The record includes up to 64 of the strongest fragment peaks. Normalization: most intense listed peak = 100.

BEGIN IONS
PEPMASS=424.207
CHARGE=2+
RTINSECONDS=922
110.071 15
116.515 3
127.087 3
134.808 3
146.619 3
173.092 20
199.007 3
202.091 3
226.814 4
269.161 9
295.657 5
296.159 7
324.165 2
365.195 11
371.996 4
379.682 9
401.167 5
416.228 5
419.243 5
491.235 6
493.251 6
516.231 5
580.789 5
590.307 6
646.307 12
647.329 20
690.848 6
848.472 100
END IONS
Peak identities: 269.161 = y2; 493.251 = y4; 590.307 = y5; 295.657 = y5²⁺; 647.329 = y6; 324.165 = y6²⁺; 379.682 = y7-H2O²⁺; 173.092 = a2; 110.071 = immonium H
First choice: AEGPSHHL
Match probability: 98%
Lower-ranked matches: none close
PTMs: none | Formula: C36H54N12O12 | Calculated mass: 846.3984 Da | Explained intensity: 32% | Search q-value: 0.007 | From protein: Coiled-coil domain-containing protein 88B (CCDC88B, A6NC98) | Position in protein: 249-256 | Order not fixed by the main ion series: A1-E2, S5-H6, H7-L8

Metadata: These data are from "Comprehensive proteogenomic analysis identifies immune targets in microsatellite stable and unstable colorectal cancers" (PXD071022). In terms of species, the sample is from Homo sapiens. Sample conditions: material: primary tumor tissue (large intestine); clinical group: colorectal adenocarcinoma; extract: HLA class I peptides (W6/32 immunoprecipitation). No protease was added before measurement. The spectra were recorded on Orbitrap Ascend.